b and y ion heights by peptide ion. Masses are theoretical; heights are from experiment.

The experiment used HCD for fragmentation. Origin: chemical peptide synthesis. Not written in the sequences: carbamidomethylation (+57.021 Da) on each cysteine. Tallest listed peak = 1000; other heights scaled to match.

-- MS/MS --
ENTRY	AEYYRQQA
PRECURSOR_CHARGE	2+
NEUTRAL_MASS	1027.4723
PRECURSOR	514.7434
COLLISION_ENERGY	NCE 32
201.087	430 b2
218.114	20 y2
364.150	40 b3
406.190	40 b6++
414.704	30 y6++
502.273	180 y4
665.337	460 y5
683.315	50 b5
811.373	220 b6
828.400	1000 y6
939.432	40 b7
957.442	60 y7

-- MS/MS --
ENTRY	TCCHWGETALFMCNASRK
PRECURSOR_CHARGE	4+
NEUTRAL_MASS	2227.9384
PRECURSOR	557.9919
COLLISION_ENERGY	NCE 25
147.113	57 y1
262.086	136 b2
368.182	68 y6++
373.131	80 b5++
376.188	34 y9+++
390.246	57 y3
433.702	193 y7++
461.283	80 y4
466.163	125 b7++
507.236	386 y8++
516.687	91 b8++
552.205	182 b9++
559.175	159 b4
563.778	466 y9++
575.326	148 y5
599.297	273 y10++
603.284	80 y15+++
608.747	125 b10++
649.821	307 y11++
656.627	1000 y16+++
682.282	91 b11++
709.971	557 y17+++
714.342	102 y12++
735.357	193 y6
742.853	341 y13++
835.893	148 y14++
866.397	125 y7
931.319	45 b7
1013.466	68 y8
1103.403	80 b9

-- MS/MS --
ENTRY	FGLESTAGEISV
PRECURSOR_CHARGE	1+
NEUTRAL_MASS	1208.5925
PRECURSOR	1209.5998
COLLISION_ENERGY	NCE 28
205.118	20 y2
318.181	70 b3
447.224	290 b4
504.266	20 y5
534.256	120 b5
575.304	60 y6
635.304	100 b6
676.351	110 y7
706.341	270 b7
763.362	220 b8
892.405	1000 b9
1005.489	550 b10
1092.521	140 b11

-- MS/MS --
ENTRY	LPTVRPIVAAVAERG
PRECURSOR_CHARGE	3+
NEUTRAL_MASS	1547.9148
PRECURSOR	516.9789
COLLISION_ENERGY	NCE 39
181.095	30 y3++
211.144	120 b2
232.140	150 y2
266.148	40 y5++
312.192	10 b3
332.711	190 b6++
361.183	80 y3
389.253	20 b7++
432.220	570 y4
491.788	10 y10++
531.289	380 y5
567.361	40 b5
569.838	60 y11++
602.326	380 y6
619.372	240 y12++
664.414	270 b6
669.896	1000 y13++
673.363	460 y7
718.423	860 y14++
772.431	110 y8
777.498	40 b7
876.567	30 b8
885.515	20 y9
947.604	30 b9
982.568	260 y10
1018.641	30 b10

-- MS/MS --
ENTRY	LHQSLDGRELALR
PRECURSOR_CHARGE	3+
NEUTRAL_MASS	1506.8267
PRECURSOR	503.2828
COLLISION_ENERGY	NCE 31
175.119	60 y1
251.150	360 b2
359.240	20 y3
379.209	60 b3
407.748	640 y7++
454.241	50 b8++
465.262	20 y8++
472.324	20 y4
521.804	30 y9++
565.320	310 y10++
601.367	20 y5
610.823	20 b11++
629.349	1000 y11++
694.352	40 b6
697.879	70 y12++

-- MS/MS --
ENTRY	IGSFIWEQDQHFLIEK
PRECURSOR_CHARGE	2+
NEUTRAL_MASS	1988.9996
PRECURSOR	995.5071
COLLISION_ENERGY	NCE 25
147.113	70 y1
258.145	160 b3
276.155	320 y2
389.239	280 y3
405.213	420 b4
502.324	150 y4
518.297	240 b5
649.392	170 y5
671.315	20 b11++
704.377	130 b6
736.862	270 y11++
744.849	100 b12++
786.451	150 y6
793.404	230 y12++
801.391	110 b13++
833.419	100 b7
857.933	110 b14++
866.938	200 y13++
910.454	230 y14++
914.509	140 y7
922.454	230 b15++
938.965	280 y15++
961.478	70 b8
1029.536	220 y8
1076.505	140 b9
1157.595	360 y9
1286.638	540 y10
1341.622	150 b11
1472.717	1000 y11
1488.691	160 b12
1585.801	130 y12
1601.775	230 b13
1714.859	320 b14

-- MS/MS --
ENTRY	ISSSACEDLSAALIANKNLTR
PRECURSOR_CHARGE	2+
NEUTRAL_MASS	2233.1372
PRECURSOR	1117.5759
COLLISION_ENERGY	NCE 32
175.119	290 y1
201.123	60 b2
276.167	90 y2
446.225	80 b5
503.294	170 y4
631.389	90 y5
692.917	70 y13++
735.298	60 b7
745.432	300 y6
816.469	740 y7
850.325	240 b8
894.967	230 y16++
929.553	560 y8
930.486	150 y17++
974.002	90 y18++
1017.518	240 y19++
1042.637	640 y9
1061.034	170 y20++
1113.674	670 y10
1121.478	70 b11
1184.711	520 y11
1271.743	1000 y12
1384.827	440 y13
1499.854	480 y14
1628.897	240 y15
1788.927	270 y16
1859.964	80 y17
1946.996	60 y18

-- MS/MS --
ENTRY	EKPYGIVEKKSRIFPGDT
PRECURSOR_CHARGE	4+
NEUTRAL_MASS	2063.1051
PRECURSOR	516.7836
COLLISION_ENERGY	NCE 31
120.066	1000 y1
235.092	167 y2
258.145	45 b2
389.167	91 y4
497.284	15 y13+++
559.323	45 b14+++
575.282	45 b5
602.996	91 y16+++
610.681	61 b16+++
630.353	45 b11++
649.023	121 b17+++
688.366	30 b6
688.880	30 y12++
773.933	30 y14++
787.435	258 b7
838.480	15 b14++
915.517	15 b16++

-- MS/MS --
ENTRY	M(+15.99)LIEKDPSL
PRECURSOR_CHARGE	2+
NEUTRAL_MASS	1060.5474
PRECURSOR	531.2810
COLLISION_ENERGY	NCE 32
132.102	370 y1
219.134	240 y2
261.127	720 b2
316.187	1000 y3
373.691	50 b6++
374.211	730 b3
401.221	40 y7++
422.218	90 b7++
431.214	340 y4
465.734	80 b8++
503.253	70 b4
559.309	430 y5
631.348	40 b5
688.351	690 y6
746.375	430 b6
801.435	660 y7
914.519	90 y8
930.460	150 b8

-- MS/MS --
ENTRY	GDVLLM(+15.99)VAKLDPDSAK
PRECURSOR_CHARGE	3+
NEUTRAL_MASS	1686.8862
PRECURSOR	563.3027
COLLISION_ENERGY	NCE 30
147.113	70 y1
173.056	140 b2
218.150	40 y2
259.134	20 y5++
272.124	360 b3
305.182	170 y3
385.208	70 b4
437.237	70 y8++
472.756	40 y9++
517.262	760 y5
522.290	80 y10++
595.808	360 y11++
632.289	130 y6
645.328	10 b6
652.350	1000 y12++
708.892	970 y13++
745.373	160 y7
758.426	220 y14++
815.433	30 b8
873.468	110 y8
944.505	170 y9
1043.573	110 y10

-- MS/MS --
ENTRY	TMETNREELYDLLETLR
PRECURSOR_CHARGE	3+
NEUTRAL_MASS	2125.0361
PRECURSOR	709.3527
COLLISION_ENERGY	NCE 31
175.119	190 y1
233.095	310 b2
288.203	70 y2
316.192	20 y5++
362.138	60 b3
372.734	10 y6++
389.251	230 y3
496.211	90 b8++
518.293	590 y4
552.753	40 b9++
631.377	600 y5
691.798	60 b11++
733.330	40 b6
744.461	430 y6
775.415	20 y12++
832.436	70 y13++
859.488	480 y7
862.372	40 b7
882.960	360 y14++
947.481	1000 y15++
991.415	310 b8
1013.002	100 y16++
1022.552	270 y8
1104.499	270 b9
1135.636	70 y9
1264.678	40 y10
1267.562	30 b10
1382.589	160 b11
1393.721	10 y11
1495.673	20 b12

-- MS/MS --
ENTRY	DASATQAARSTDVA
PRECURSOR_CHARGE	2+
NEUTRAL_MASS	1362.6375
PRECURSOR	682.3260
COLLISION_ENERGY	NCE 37
187.071	960 b2
189.123	227 y2
274.103	547 b3
345.140	160 b4
446.188	120 b5
648.331	293 y6
719.368	600 y7
790.405	1000 y8
872.422	80 b9
918.464	640 y9
1019.512	933 y10
1060.502	173 b11
1090.549	267 y11
1175.529	920 b12
1177.581	160 y12

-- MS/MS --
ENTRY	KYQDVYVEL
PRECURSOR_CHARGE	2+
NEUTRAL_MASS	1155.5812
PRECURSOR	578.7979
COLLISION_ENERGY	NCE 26
132.102	410 y1
261.145	200 y2
317.663	40 b5++
360.213	70 y3
399.195	50 b6++
448.729	50 b7++
523.276	50 y4
535.251	40 b4
634.320	310 b5
797.383	750 b6
896.451	1000 b7
1025.494	580 b8